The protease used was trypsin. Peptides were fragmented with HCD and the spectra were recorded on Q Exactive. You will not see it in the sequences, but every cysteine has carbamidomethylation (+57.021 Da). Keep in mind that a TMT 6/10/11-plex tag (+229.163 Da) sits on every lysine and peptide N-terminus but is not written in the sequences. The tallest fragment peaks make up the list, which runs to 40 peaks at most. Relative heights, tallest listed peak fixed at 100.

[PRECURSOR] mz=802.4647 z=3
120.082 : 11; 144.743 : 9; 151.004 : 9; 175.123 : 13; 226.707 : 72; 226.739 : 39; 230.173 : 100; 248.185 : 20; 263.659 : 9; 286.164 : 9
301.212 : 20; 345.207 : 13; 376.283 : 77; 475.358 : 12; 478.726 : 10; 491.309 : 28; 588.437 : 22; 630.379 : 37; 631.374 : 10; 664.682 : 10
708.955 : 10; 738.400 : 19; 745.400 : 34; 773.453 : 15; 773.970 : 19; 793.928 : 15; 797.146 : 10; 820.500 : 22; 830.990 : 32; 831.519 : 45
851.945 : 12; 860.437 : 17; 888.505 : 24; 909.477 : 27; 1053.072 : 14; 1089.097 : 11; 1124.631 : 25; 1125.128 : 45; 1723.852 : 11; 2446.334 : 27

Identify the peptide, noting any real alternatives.
ATLDN(deam)DEEKVGADIVK (confidence 99%)

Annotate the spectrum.
whole tag = 230.173, b1 = 301.212, y1 = 376.283, y2 = 475.358, y3 = 588.437, b4 = 630.379, b4 isotope = 631.374, y9^2+ = 708.955, b9^2+ = 738.400, b5 = 745.400, y10^2+ = 773.453, y11^2+ = 830.990, y6 = 831.519, b12^2+ = 851.945, b6 = 860.437, y12^2+ = 888.505, b13^2+ = 909.477, y15^2+ = 1053.072

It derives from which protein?
Chaperonin 60 subunit beta 1, chloroplastic (CPN60B1, P21240), residues 485 to 500.

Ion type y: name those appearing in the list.
y1, y2, y3, y6, y9, y10, y11, y12 and y15.